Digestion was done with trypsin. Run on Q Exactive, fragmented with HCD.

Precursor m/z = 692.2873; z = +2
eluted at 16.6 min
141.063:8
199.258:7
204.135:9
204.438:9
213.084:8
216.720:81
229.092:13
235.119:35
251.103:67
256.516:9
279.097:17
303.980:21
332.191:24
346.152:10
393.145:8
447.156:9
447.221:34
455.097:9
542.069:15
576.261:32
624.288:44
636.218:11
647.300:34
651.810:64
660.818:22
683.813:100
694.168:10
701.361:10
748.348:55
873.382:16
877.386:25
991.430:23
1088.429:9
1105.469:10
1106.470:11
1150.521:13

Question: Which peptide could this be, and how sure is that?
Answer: DYNNETAEN(+0.98)GGAK (confidence 99%)

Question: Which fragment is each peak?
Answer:
- y4, 332.191
- y5, 447.221
- y6, 576.261
- y7, 647.300
- y8, 748.348
- y9, 877.386
- y10, 991.430
- y11, 1105.469
- b2, 279.097
- b3, 393.145
- b5, 636.218
- y11-17, 1088.429
- a2, 251.103
- y11 13C, 1106.470